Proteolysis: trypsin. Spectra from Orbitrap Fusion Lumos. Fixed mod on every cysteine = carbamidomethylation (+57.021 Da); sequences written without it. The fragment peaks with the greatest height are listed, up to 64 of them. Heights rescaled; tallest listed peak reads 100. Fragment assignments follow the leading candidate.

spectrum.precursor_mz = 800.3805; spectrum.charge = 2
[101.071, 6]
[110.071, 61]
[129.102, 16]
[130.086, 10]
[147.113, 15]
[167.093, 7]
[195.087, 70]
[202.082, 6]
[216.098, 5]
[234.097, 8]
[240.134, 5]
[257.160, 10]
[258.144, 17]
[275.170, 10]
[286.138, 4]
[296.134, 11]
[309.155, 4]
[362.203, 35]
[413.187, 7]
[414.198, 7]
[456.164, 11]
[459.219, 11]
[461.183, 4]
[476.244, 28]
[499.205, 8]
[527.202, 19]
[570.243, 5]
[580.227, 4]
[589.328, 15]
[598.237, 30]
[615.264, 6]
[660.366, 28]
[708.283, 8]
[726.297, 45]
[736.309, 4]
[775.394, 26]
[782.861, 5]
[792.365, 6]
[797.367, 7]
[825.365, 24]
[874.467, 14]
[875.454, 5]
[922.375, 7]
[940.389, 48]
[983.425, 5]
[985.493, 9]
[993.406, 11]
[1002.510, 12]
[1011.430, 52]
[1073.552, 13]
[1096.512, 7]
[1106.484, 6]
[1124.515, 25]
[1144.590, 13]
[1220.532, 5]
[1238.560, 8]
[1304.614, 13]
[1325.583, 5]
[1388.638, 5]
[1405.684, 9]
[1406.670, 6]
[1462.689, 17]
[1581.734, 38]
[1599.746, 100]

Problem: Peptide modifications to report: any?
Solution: Nope.

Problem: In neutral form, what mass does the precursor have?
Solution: It comes to 1598.746 Da, via (m/z − 1.00728) × 2.

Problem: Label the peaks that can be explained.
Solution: y(1) = 147.113; y(2) = 275.170; y(3) = 362.203; y(4) = 476.244; y(5) = 589.328; y(6) = 660.366; y(7) = 775.394; y(8) = 874.467; y(9) = 1002.510; y(10) = 1073.552; y(11) = 1144.590; y(12) = 1304.614; y(13) = 1405.684; y(14) = 1462.689; b(2) = 195.087; b(3) = 296.134; b(4) = 456.164; b(5) = 527.202; b(6) = 598.237; b(7) = 726.297; b(8) = 825.365; b(8)^2+ = 413.187; b(9) = 940.389; b(10) = 1011.430; b(11) = 1124.515; b(12) = 1238.560; b(13) = 1325.583; y(1)-H2O = 129.102; y(1)-NH3 = 130.086; y(2)-H2O = 257.160; y(2)-NH3 = 258.144; y(4)-NH3 = 459.219; y(9)-NH3 = 985.493; y(13)-NH3 = 1388.638; b(6)-H2O = 580.227; b(7)-H2O = 708.283; b(9)-H2O = 922.375; b(10)-H2O = 993.406; b(12)-H2O = 1220.532; a(2) = 167.093; a(5) = 499.205; a(6) = 570.243; a(8) = 797.367; a(11) = 1096.512; prec = 1599.746; int(NS) = 202.082; int(SQ) = 216.098; int(VDA) = 286.138; int(AQVD) = 414.198; imm Q = 101.071; imm H = 110.071

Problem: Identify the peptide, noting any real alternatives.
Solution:
1. HGTCAAQVDALNSQK [0.99]

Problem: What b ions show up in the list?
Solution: b2, b3, b4, b5, b6, b7, b8, b9, b10, b11, b12 and b13.

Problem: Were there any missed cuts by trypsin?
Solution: No site was missed.